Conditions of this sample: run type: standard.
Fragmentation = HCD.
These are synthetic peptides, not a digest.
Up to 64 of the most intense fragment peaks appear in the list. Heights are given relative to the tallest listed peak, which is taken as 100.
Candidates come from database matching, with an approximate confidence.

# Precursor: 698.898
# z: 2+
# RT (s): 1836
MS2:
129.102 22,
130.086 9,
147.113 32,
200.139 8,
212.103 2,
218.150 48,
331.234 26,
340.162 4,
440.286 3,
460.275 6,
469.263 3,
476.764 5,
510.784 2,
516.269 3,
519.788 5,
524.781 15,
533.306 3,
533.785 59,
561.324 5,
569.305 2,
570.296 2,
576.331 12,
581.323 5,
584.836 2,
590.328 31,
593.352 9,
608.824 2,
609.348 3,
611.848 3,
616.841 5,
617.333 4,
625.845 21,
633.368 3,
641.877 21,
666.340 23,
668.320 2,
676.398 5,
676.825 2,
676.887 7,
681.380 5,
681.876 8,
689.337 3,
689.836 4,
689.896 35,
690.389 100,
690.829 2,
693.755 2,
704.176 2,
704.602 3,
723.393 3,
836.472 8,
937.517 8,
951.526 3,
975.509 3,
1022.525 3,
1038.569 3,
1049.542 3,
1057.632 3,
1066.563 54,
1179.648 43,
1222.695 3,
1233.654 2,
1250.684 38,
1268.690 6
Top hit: NPQLRNLTEIAK - 0.99
PTMs: none
Elemental formula: C60H105N19O19
Theoretical neutral mass: 1395.7834 Da
Share of listed intensity explained: 83%
Precursor neutral mass: 1395.781 Da
Explained peaks:
* 129.102 = y1-H2O
* 130.086 = y1-NH3
* 147.113 = y1
* 200.139 = y2-H2O
* 212.103 = b2
* 218.150 = y2
* 331.234 = y3
* 340.162 = b3
* 460.275 = y4
* 469.263 = b8++
* 524.781 = b9-H2O++
* 533.785 = b9++
* 561.324 = y5
* 581.323 = b10-H2O++
* 584.836 = y10-NH3++
* 590.328 = b10++
* 593.352 = y10++
* 609.348 = b5
* 616.841 = b11-H2O++
* 617.333 = b11-NH3++
* 625.845 = b11++
* 633.368 = y11-NH3++
* 641.877 = y11++
* 689.896 = parent-H2O++
* 690.389 = parent-NH3++
* 723.393 = b6
* 836.472 = b7
* 937.517 = b8
* 1038.569 = a9
* 1049.542 = b9-NH3
* 1057.632 = y9
* 1066.563 = b9
* 1179.648 = b10
* 1222.695 = a11
* 1233.654 = b11-NH3
* 1250.684 = b11